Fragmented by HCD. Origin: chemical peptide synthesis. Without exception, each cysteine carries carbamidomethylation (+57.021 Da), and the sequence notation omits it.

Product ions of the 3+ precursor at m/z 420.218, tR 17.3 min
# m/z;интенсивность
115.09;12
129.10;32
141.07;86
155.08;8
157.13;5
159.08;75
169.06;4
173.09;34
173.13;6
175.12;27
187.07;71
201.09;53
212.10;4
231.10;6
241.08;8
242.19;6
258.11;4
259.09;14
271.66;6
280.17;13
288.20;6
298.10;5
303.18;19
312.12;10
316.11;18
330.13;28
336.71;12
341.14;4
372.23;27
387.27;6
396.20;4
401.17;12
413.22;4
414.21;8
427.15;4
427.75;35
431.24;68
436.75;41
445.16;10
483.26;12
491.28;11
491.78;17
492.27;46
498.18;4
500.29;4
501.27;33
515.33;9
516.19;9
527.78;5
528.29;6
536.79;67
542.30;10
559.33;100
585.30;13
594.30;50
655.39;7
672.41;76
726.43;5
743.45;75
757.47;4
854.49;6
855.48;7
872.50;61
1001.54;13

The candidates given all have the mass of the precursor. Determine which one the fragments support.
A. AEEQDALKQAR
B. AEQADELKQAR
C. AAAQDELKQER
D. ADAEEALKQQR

ADAEEALKQQR, listed as D. Counting the matched b and y ions gives 4 for A, 3 for B, 2 for C and 18 for D.

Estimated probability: 99%
Annotation: 175.12: y1; 303.18: y2; 431.24: y3; 559.33: y4; 280.17: y4++; 672.41: y5; 336.71: y5++; 743.45: y6; 372.23: y6++; 872.50: y7; 436.75: y7++; 1001.54: y8; 501.27: y8++; 536.79: y9++; 594.30: y10++; 187.07: b2; 258.11: b3; 516.19: b5; 413.22: y3-H2O; 542.30: y4-NH3; 271.66: y4-NH3++; 655.39: y5-NH3; 726.43: y6-NH3; 427.75: y7-H2O++; 492.27: y8-H2O++; 527.78: y9-H2O++; 585.30: y10-H2O++; 169.06: b2-H2O; 498.18: b5-H2O; 159.08: a2; 173.09: int AE-CO; 201.09: int AE; 231.10: int EE-CO; 241.08: int EE-H2O; 242.19: int LK; 259.09: int EE; 298.10: int DAE-H2O; 312.12: int AEE-H2O; 316.11: int DAE; 330.13: int AEE; 401.17: int AEEA; 445.16: int DAEE; 528.29: y9-H2O++ iso1